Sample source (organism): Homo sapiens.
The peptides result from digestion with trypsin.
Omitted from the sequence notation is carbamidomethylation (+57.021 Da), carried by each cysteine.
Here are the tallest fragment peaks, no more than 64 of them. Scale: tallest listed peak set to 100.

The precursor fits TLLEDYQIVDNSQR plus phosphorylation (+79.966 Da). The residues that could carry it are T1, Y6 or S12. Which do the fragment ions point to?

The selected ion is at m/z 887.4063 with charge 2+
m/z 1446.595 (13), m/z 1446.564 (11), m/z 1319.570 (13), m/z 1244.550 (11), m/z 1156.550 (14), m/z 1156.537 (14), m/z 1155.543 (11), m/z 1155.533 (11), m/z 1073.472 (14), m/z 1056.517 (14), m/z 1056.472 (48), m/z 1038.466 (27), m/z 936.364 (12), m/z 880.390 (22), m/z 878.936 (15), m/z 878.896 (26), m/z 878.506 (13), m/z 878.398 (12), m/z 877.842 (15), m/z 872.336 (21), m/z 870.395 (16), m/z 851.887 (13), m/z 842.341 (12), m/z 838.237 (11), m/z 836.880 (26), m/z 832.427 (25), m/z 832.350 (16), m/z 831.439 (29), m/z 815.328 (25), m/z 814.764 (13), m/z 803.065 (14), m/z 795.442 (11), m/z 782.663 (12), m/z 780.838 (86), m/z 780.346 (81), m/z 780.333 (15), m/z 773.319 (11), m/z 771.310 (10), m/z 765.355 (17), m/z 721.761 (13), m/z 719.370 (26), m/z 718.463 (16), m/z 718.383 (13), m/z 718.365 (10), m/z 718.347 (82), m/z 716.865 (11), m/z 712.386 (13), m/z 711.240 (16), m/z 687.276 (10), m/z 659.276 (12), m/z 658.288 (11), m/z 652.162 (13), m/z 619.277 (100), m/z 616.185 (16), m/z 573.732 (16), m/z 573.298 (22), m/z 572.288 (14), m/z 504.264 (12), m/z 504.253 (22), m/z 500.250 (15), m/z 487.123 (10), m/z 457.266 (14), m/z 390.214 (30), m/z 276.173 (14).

The ions b5 at 572.288, y12++ at 780.346 and y13++ at 836.880 fit Y6 and not T1. It is Y6, and not S12, that fits y5 at 619.277, y6 at 718.347 and b8 at 1056.472. The site is Y6, that is, TLLEDY(ph)QIVDNSQR.

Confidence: secure
Interpreted peaks: 619.277 [y5] | 718.347 [y6] | 780.346 [y12++] | 1056.472 [b8] | 390.214 [y3] | 831.439 [y7] | 1038.466 [b8-H2O] | 836.880 [y13++] | 878.896 [precursor-NH3++] | 815.328 [b6] | 504.253 [y4] | 572.288 [b5] | 457.266 [b4] | 1156.537 [b9 iso1] | 1446.595 [y11] | 878.398 [precursor-H2O++] | 659.276 [y10++] | 1155.533 [b9] | 487.123 [int DY(ph)Q]